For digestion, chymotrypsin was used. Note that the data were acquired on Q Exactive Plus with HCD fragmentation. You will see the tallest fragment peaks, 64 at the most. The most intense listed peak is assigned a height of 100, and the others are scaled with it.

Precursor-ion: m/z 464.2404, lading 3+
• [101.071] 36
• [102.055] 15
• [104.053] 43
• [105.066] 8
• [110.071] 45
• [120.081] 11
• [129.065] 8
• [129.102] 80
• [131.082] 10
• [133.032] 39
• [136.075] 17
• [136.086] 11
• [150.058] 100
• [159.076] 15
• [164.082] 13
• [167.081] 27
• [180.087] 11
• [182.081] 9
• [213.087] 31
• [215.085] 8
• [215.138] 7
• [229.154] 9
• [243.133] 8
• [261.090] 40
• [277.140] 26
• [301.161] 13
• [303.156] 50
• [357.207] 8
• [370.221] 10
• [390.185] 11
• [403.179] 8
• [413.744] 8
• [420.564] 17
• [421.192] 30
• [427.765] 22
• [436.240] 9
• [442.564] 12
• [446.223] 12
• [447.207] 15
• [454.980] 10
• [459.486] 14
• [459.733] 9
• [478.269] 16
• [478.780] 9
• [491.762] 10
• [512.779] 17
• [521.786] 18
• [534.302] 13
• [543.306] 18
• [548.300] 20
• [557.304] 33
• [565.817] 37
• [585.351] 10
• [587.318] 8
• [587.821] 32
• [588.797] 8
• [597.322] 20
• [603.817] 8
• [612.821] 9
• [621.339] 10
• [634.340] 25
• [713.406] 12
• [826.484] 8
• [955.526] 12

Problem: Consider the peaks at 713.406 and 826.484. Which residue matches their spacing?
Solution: Subtraction gives 113.078, which matches the residue mass of leucine or isoleucine (L/I) (113.084).

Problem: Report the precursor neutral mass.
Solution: 1389.699 Da. Working: subtract the proton mass 1.00728 from the m/z, then multiply by 3.

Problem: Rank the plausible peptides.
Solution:
- VNRSKQLESAQM (confident)

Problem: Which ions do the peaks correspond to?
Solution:
150.058: y1
104.053: Imm-M
261.090: y2-NH3
101.071: Imm-Q
557.304: b10²⁺
548.300: b10-H2O²⁺
521.786: b9²⁺
512.779: b9-H2O²⁺
478.269: b8²⁺
102.055: Imm-E
713.406: b6
955.526: b8
585.351: b5
621.339: b11²⁺
370.221: b3
612.821: b11-NH3²⁺
357.207: b6²⁺
826.484: b7
413.744: b7²⁺

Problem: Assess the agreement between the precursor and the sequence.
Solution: m/z calculated: 464.2418. Resulting error: -2.9 ppm.